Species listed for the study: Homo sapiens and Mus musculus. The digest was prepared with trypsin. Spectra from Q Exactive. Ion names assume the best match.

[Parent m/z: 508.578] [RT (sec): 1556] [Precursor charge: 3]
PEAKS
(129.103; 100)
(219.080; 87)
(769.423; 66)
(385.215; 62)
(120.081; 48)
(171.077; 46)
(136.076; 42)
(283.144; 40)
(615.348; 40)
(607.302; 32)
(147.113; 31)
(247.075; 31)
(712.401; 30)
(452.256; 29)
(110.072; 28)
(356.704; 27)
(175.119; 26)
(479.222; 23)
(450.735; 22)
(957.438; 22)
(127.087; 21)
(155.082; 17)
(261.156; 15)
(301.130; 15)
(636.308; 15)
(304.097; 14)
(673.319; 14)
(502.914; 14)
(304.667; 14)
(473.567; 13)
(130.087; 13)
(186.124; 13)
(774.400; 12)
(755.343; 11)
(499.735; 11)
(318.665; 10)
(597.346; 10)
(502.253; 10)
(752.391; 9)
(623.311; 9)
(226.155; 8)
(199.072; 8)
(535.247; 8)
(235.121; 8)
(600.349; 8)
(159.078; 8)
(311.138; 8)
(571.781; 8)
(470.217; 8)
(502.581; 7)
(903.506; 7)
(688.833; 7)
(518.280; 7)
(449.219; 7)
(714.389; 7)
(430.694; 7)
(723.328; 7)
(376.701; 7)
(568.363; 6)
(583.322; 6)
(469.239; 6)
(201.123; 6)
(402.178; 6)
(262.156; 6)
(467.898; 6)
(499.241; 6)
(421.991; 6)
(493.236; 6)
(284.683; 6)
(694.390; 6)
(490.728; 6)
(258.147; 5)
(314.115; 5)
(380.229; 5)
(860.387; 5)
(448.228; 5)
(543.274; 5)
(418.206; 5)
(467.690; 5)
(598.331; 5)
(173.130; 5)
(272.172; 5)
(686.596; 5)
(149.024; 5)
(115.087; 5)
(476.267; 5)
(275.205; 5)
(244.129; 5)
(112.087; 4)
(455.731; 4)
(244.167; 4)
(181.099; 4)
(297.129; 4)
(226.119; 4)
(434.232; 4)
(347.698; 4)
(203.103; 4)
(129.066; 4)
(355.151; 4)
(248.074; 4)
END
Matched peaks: 110.072 = imm. H, 112.087 = imm. R-NH3, 120.081 = imm. F, 136.076 = imm. Y, 175.119 = y1, 283.144 = a2, 311.138 = b2, 430.694 = y8++, 470.217 = y9-H2O++, 479.222 = y9++, 502.581 = parent-H2O+++, 535.247 = y5, 543.274 = y10++, 571.781 = y11++, 607.302 = y12++, 688.833 = y13++, 723.328 = y7, 860.387 = y8, 957.438 = y9
Rank 1: FYAGKPHSTGSSER
Estimated probability: 0.99
Lower-ranked matches: none close
Modifications: none; Chemical formula: C66H98N20O22; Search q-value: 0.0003; Neutral mass: 1522.712 Da; Residues whose order the peaks leave open: S8-T9, G10-E13